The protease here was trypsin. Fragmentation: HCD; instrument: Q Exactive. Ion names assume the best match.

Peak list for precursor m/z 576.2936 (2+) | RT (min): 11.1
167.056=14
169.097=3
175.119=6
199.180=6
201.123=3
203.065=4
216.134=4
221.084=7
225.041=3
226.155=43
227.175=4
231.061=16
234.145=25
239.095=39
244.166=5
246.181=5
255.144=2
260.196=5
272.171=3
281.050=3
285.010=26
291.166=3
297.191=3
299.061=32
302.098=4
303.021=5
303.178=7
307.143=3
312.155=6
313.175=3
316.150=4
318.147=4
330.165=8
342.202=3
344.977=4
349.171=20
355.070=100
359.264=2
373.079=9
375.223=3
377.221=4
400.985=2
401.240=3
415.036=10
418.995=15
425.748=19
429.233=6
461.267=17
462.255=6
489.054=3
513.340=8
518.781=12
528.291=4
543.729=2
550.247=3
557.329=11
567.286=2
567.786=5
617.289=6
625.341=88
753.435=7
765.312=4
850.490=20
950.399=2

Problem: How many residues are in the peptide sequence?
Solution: Residue count: 11.

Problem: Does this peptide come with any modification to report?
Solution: Modifications to report: none.

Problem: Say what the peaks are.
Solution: {"y6": 625.341, "y8": 850.490, "y8++": 425.748, "y9++": 461.267, "b2": 231.061, "y10++": 518.781, "y7": 753.435, "y1": 175.119, "parent-NH3++": 567.786, "y7++": 377.221, "b3": 302.098, "a2": 203.065, "y5": 528.291, "int APK": 297.191, "y2": 272.171, "y6++": 313.175, "y2-NH3": 255.144, "parent-H2O++": 567.286}

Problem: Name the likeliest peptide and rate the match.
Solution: DDAPKPGQAPR - 99%